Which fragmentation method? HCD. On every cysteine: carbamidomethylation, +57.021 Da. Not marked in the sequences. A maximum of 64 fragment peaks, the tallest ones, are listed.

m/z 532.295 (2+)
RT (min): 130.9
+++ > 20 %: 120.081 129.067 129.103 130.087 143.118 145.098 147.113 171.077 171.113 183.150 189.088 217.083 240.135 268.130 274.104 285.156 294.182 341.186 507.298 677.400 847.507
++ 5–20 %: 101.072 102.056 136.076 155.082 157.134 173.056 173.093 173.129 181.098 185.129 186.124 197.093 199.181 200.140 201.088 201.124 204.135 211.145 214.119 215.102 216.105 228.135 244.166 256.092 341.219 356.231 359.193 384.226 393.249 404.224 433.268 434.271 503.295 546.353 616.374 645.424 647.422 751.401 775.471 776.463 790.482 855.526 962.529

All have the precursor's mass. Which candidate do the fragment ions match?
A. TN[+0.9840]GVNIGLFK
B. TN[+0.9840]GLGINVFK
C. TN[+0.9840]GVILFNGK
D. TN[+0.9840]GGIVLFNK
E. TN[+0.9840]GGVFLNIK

It's B: TN[+0.9840]GLGINVFK. Matched b and y fragment ions: 7 for A, 10 for B, 7 for C, 6 for D and 6 for E.

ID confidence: 0.99
Assignments: 677.400: y6, 217.083: b2, 274.104: b3, 847.507: y8, 147.113: y1, 189.088: a2, 129.103: y1-H2O, 294.182: y2, 120.081: immonium F, 143.118: internal GL-CO, 130.087: y1-NH3, 507.298: y4, 285.156: internal GIN, 171.113: internal GL, 228.135: internal IN, 384.226: internal GINV, 186.124: internal NV-CO, 962.529: y9, 214.119: internal NV, 790.482: y7, 256.092: b3-H2O, 173.056: internal N[+0.9840]G, 393.249: y3, 200.140: internal IN-CO, 341.219: internal GLGI